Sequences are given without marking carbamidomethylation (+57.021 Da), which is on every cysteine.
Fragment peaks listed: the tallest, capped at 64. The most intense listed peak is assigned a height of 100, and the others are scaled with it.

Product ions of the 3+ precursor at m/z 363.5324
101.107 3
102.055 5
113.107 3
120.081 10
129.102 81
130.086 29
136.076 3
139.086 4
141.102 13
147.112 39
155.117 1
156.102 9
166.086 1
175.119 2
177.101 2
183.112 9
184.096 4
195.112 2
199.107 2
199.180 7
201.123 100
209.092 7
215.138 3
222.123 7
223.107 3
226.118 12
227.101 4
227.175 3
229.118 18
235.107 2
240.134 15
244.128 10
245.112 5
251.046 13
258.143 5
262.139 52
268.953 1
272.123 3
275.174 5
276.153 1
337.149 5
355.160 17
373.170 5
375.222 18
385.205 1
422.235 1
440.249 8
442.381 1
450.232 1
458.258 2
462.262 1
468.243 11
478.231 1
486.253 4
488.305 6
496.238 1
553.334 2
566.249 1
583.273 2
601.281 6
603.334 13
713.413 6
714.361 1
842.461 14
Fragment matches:
* 201.123 = a2
* 129.102 = y1-H2O
* 262.139 = y2
* 147.112 = y1
* 130.086 = y1-NH3
* 375.222 = y3
* 229.118 = b2
* 355.160 = internal EKD-H2O
* 240.134 = internal EK-H2O
* 842.461 = y7-H2O
* 603.334 = y5
* 468.243 = b4-H2O
* 244.128 = y2-H2O
* 199.180 = internal LI-CO
* 488.305 = y4
* 713.413 = y6-H2O
* 601.281 = b5
* 373.170 = internal EKD
* 102.055 = imm(E)
* 245.112 = y2-NH3
* 258.143 = internal EK
* 486.253 = b4
* 101.107 = imm(K)
* 227.175 = internal LI
* 583.273 = b5-H2O
* 458.258 = a4
* 714.361 = b6
Assignment: DLEKDLIDK (99%)
Modifications: none | Theoretical neutral mass: 1087.5761 Da | Share of listed intensity explained: 76% | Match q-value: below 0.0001 | Observed mass: 1087.575 Da

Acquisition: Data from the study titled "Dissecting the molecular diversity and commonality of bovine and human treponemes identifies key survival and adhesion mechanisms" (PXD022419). Conditions of this sample: material: cell pellet. The proteins underwent trypsin digestion. Instrument | Q Exactive.